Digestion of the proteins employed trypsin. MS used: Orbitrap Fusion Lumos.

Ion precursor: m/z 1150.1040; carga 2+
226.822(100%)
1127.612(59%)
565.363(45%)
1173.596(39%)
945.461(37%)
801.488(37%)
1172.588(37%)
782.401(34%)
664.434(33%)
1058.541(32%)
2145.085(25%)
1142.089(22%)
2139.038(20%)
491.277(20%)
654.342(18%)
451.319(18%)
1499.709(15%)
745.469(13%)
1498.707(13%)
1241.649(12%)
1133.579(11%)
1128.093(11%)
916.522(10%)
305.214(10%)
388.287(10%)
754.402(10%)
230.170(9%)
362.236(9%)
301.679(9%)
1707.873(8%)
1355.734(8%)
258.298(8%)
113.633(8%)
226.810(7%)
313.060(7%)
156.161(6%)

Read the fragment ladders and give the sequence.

The precursor sits at m/z 1150.1040 with charge 2+, so the neutral mass is 2298.193 Da.

In the y series, reading runs from the C-terminus and begins at water plus a proton (19.018):
y1 451.319: +432.301 = K(+304.21)
y2 565.363: +114.044 = N
y3 664.434: +99.071 = V
y4 801.488: +137.054 = H
y5 916.522: +115.034 = D
y7 1127.612: +211.090 = a gap (could be N + P, in either order)
y8 1241.649: +114.037 = N
Going from the last y ion to the whole peptide (MH+): 1057.55 = a gap of unknown composition

b ladder from the N-terminus, baseline proton = 1.007:
b1 362.236: +361.229 = G with the terminal +304.21
b2 491.277: +129.041 = E
b3 654.342: +163.065 = Y
b4 782.401: +128.059 = Q
b5 945.461: +163.060 = Y
b6 1058.541: +113.080 = L/I
b7 1172.588: +114.047 = N
b(n) 1498.707: +326.119 = a mass that would fit Y + Y

These steps get as far as [TMTpro]-GEYQYLN<211.090>DHVNK[TMTpro], leaving the gaps open. Any L could be I.

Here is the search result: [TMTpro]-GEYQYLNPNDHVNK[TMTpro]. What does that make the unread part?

Gap 211.090 -> PN (211.096)
Total: 2298.189 Da calculated, 2298.193 Da from the precursor.

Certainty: very strong, 99%
Fragment matches:
- intact tag, 305.214
- b1, 362.236
- y1, 451.319
- b2, 491.277
- y2, 565.363
- b3, 654.342
- y3, 664.434
- a4, 754.402
- b4, 782.401
- y4, 801.488
- y5, 916.522
- b5, 945.461
- b6, 1058.541
- y7, 1127.612
- b7, 1172.588
- b7 isotope, 1173.596
- y8, 1241.649
- b10, 1498.707
- b10 isotope, 1499.709